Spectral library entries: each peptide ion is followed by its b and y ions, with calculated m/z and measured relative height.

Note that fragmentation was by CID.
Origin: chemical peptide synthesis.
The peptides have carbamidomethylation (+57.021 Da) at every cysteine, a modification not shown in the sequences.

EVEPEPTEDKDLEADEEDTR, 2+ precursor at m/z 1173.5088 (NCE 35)
m/z=391.1936 | rel=2 | label=y3+
m/z=520.2361 | rel=5 | label=y4+
m/z=584.2562 | rel=3 | label=b5+
m/z=649.2787 | rel=32 | label=y5+
m/z=660.7993 | rel=1 | label=y11++
m/z=764.3057 | rel=11 | label=y6+
m/z=835.3428 | rel=23 | label=y7+
m/z=881.8843 | rel=47 | label=y15++
m/z=911.3993 | rel=4 | label=b8+
m/z=913.8943 | rel=2 | label=b16++
m/z=946.4056 | rel=4 | label=y16++
m/z=964.3854 | rel=15 | label=y8+
m/z=978.4156 | rel=3 | label=b17++
m/z=994.9320 | rel=100 | label=y17++
m/z=1026.4263 | rel=7 | label=b9+
m/z=1059.4532 | rel=8 | label=y18++
m/z=1077.4695 | rel=31 | label=y9+
m/z=1108.9875 | rel=11 | label=y19++
m/z=1154.5211 | rel=3 | label=b10+
m/z=1192.4965 | rel=16 | label=y10+
m/z=1269.5481 | rel=9 | label=b11+
m/z=1320.5914 | rel=21 | label=y11+
m/z=1382.6322 | rel=4 | label=b12+
m/z=1435.6183 | rel=16 | label=y12+
m/z=1511.6748 | rel=6 | label=b13+
m/z=1564.6609 | rel=3 | label=y13+
m/z=1582.7119 | rel=3 | label=b14+
m/z=1665.7086 | rel=1 | label=y14+
m/z=1697.7389 | rel=10 | label=b15+
m/z=1762.7614 | rel=16 | label=y15+
m/z=1955.8240 | rel=1 | label=b17+
m/z=1988.8567 | rel=3 | label=y17+

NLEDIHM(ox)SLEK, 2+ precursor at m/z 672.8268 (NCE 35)
m/z=228.1343 | rel=25 | label=b2+
m/z=276.1554 | rel=7 | label=y2+
m/z=357.1768 | rel=20 | label=b3+
m/z=380.6866 | rel=2 | label=y6++
m/z=389.2395 | rel=7 | label=y3+
m/z=437.2286 | rel=9 | label=y7++
m/z=472.2038 | rel=32 | label=b4+
m/z=476.2715 | rel=27 | label=y4+
m/z=494.7420 | rel=11 | label=y8++
m/z=559.2634 | rel=75 | label=y9++
m/z=585.2878 | rel=14 | label=b5+
m/z=615.8054 | rel=39 | label=y10++
m/z=623.3069 | rel=57 | label=y5+
m/z=722.3468 | rel=27 | label=b6+
m/z=760.3658 | rel=100 | label=y6+
m/z=869.3822 | rel=18 | label=b7+
m/z=873.4499 | rel=39 | label=y7+
m/z=956.4142 | rel=7 | label=b8+
m/z=988.4768 | rel=80 | label=y8+
m/z=1069.4983 | rel=11 | label=b9+
m/z=1117.5194 | rel=77 | label=y9+
m/z=1198.5409 | rel=25 | label=b10+

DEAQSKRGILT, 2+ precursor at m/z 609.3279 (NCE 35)
m/z=233.1496 | rel=4 | label=y2+
m/z=245.0768 | rel=27 | label=b2+
m/z=316.1139 | rel=11 | label=b3+
m/z=408.2039 | rel=1 | label=b7++
m/z=436.7147 | rel=1 | label=b8++
m/z=444.1725 | rel=4 | label=b4+
m/z=451.7745 | rel=8 | label=y8++
m/z=487.2931 | rel=75 | label=y9++
m/z=493.2567 | rel=11 | label=b9++
m/z=531.2045 | rel=8 | label=b5+
m/z=549.7988 | rel=57 | label=b10++
m/z=551.8144 | rel=100 | label=y10++
m/z=559.3562 | rel=23 | label=y5+
m/z=687.4512 | rel=9 | label=y6+
m/z=774.4832 | rel=28 | label=y7+
m/z=815.4006 | rel=9 | label=b7+
m/z=872.4221 | rel=3 | label=b8+
m/z=902.5418 | rel=6 | label=y8+
m/z=973.5789 | rel=5 | label=y9+
m/z=985.5061 | rel=10 | label=b9+
m/z=1098.5902 | rel=2 | label=b10+

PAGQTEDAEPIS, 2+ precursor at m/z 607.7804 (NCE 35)
m/z=219.1339 | rel=1 | label=y2+
m/z=316.1867 | rel=42 | label=y3+
m/z=445.2293 | rel=7 | label=y4+
m/z=455.2249 | rel=1 | label=b5+
m/z=516.2664 | rel=2 | label=y5+
m/z=584.2675 | rel=16 | label=b6+
m/z=631.2933 | rel=12 | label=y6+
m/z=699.2944 | rel=3 | label=b7+
m/z=760.3359 | rel=2 | label=y7+
m/z=770.3315 | rel=11 | label=b8+
m/z=861.3836 | rel=2 | label=y8+
m/z=899.3741 | rel=100 | label=b9+
m/z=996.4269 | rel=2 | label=b10+
m/z=1109.5110 | rel=2 | label=b11+

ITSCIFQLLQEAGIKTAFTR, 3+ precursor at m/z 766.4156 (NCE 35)
m/z=362.2110 | rel=1 | label=y6++
m/z=447.2638 | rel=5 | label=y8++
m/z=462.2017 | rel=3 | label=b4+
m/z=482.7823 | rel=4 | label=y9++
m/z=494.2722 | rel=2 | label=y4+
m/z=547.3036 | rel=6 | label=y10++
m/z=575.2858 | rel=4 | label=b5+
m/z=595.3198 | rel=5 | label=y5+
m/z=611.3329 | rel=10 | label=y11++
m/z=667.8750 | rel=12 | label=y12++
m/z=722.3542 | rel=3 | label=b6+
m/z=723.4148 | rel=8 | label=y6+
m/z=724.4170 | rel=10 | label=y13++
m/z=788.4463 | rel=21 | label=y14++
m/z=850.4128 | rel=2 | label=b7+
m/z=851.9634 | rel=1 | label=b15++
m/z=861.9805 | rel=83 | label=y15++
m/z=893.5203 | rel=2 | label=y8+
m/z=918.5225 | rel=29 | label=y16++
m/z=963.4968 | rel=2 | label=b8+
m/z=964.5574 | rel=2 | label=y9+
m/z=998.5378 | rel=21 | label=y17++
m/z=1011.5400 | rel=5 | label=b18++
m/z=1042.0538 | rel=100 | label=y18++
m/z=1076.5809 | rel=3 | label=b9+
m/z=1092.5778 | rel=20 | label=y19++
m/z=1093.6000 | rel=7 | label=y10+

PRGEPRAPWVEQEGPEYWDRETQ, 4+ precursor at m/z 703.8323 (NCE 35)
m/z=248.1241 | rel=3 | label=y2+
m/z=417.6907 | rel=5 | label=y6++
m/z=440.2252 | rel=4 | label=b4+
m/z=499.2223 | rel=4 | label=y7++
m/z=511.5917 | rel=4 | label=b13+++
m/z=530.5988 | rel=8 | label=b14+++
m/z=533.2678 | rel=4 | label=y4+
m/z=563.7437 | rel=1 | label=y8++
m/z=573.8120 | rel=6 | label=b10++
m/z=605.9639 | rel=35 | label=b16+++
m/z=612.2700 | rel=15 | label=y9++
m/z=638.3333 | rel=4 | label=b11++
m/z=640.7808 | rel=7 | label=y10++
m/z=648.2947 | rel=15 | label=y5+
m/z=660.3184 | rel=34 | label=b17+++
m/z=722.3448 | rel=22 | label=b18+++
m/z=760.6871 | rel=17 | label=b19+++
m/z=766.8839 | rel=20 | label=b13++
m/z=791.7014 | rel=2 | label=y19+++
m/z=795.3946 | rel=36 | label=b14++
m/z=812.7208 | rel=22 | label=b20+++
m/z=834.3741 | rel=24 | label=y6+
m/z=855.7350 | rel=58 | label=b21+++
m/z=883.3868 | rel=28 | label=y14++
m/z=889.4176 | rel=100 | label=b22+++
m/z=905.7564 | rel=1 | label=y22+++
m/z=908.4423 | rel=37 | label=b16++
m/z=989.9739 | rel=27 | label=b17++
m/z=997.4374 | rel=7 | label=y7+
m/z=1223.5327 | rel=1 | label=y9+

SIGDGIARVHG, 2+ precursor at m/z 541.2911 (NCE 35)
m/z=201.1234 | rel=9 | label=b2+
m/z=213.0982 | rel=13 | label=y2+
m/z=258.1448 | rel=3 | label=b3+
m/z=312.1666 | rel=2 | label=y3+
m/z=326.6981 | rel=6 | label=y6++
m/z=355.2088 | rel=21 | label=y7++
m/z=373.1718 | rel=13 | label=b4+
m/z=385.7114 | rel=3 | label=b8++
m/z=412.7223 | rel=11 | label=y8++
m/z=435.2456 | rel=3 | label=b9++
m/z=441.2330 | rel=84 | label=y9++
m/z=468.2677 | rel=13 | label=y4+
m/z=497.7751 | rel=25 | label=y10++
m/z=503.7751 | rel=100 | label=b10++
m/z=652.3889 | rel=9 | label=y6+
m/z=709.4104 | rel=43 | label=y7+
m/z=770.4155 | rel=2 | label=b8+
m/z=824.4373 | rel=3 | label=y8+
m/z=869.4839 | rel=26 | label=b9+
m/z=881.4588 | rel=39 | label=y9+